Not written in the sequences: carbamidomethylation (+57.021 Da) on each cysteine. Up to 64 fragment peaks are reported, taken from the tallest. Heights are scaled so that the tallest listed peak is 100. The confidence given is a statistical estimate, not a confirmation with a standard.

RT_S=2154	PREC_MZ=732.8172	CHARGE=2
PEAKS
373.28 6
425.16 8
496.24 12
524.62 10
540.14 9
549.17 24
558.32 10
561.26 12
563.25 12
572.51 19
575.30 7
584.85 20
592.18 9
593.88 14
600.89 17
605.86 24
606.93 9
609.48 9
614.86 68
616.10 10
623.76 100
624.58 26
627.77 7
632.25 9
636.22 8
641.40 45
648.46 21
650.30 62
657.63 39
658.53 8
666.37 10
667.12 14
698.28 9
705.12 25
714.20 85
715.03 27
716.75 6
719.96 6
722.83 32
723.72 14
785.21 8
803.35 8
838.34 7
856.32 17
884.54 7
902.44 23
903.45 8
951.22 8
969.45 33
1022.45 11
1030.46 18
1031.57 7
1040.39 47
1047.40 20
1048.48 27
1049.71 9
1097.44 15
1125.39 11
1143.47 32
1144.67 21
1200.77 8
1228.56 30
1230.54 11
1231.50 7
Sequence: EDMHNASALAGMAF
Reliability: firm, 99%
Mods: none
Elemental formula: C61H93N17O21S2
Theoretical neutral mass: 1463.6173 Da
Precursor mass error: +1.7 ppm
Share of listed intensity explained: 27%
Backbone bonds with an ion: 8 of 13
Organism: Acetobacterium wieringae
Residues whose order the peaks leave open: E1-A6
Matched peaks: 425.16 is y4, 496.24 is y5, 609.48 is y6, 698.28 is b6, 785.21 is b7, 856.32 is b8, 969.45 is b9, 1040.39 is b10, 1097.44 is b11, 1228.56 is b12, 614.86 is b12++, 650.30 is b13++, 951.22 is b9-H2O, 1022.45 is b10-H2O

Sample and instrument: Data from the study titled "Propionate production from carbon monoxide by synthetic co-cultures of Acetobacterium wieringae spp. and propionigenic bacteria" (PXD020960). The study covers Acetobacterium wieringae and Anaerotignum neopropionicum DSM 3847. Experimental condition: strain: Acetobacterium wieringae strain JM + Anaerotignum neopropionicum DSM 3847; material: cell pellet; treatment: carbon monoxide with 20 mM acetate; medium: basal medium with 1 mM formate, 0.1 g/L yeast extract, 20 mM acetate, CO/N2/CO2 (50:30:20) headspace; time: day 4; extract: SDS lysate, in-gel trypsin digest; fraction: gel slice 2. Proteolysis was carried out with trypsin. The fragmentation method was CID, and the measurements were made on LTQ Orbitrap. Expect fragment mass errors of up to 0.5 m/z.